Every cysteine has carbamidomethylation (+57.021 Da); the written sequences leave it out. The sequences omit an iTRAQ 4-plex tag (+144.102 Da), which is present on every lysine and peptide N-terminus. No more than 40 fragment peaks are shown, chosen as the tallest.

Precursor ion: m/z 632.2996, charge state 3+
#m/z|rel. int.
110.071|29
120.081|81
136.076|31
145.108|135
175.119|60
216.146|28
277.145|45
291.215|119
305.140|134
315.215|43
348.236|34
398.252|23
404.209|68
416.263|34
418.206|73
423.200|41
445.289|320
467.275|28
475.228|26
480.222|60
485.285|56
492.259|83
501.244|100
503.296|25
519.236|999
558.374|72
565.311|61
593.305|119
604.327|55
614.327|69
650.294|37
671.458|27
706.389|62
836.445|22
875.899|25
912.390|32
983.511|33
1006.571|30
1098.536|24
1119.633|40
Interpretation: MTGSEFDFEEMKR, probability 0.90
Calculated monoisotopic mass: 1893.8845 Da | Precursor mass error: -3.9 ppm | Share of listed intensity explained: 15% | Bond coverage: 5 of 12 | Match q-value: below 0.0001 | From protein: Rab GDP dissociation inhibitor beta (Gdi2, Q61598) | Residues: 424-436 | Taxon: Mus musculus | Measured neutral mass: 1893.877 Da
Assigned peaks:
145.108: tag ion
492.259: y6(2+)
120.081: imm(F)
175.119: y1
650.294: b5
983.511: y6
912.390: b7
1098.536: y7
836.445: y5

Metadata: Taxonomy: Mus musculus. Experimental condition: material: sperm; itraq mix: Cmtm4 knockout and wild type. The digesting enzyme was trypsin. The mass spectrometer was Q Exactive.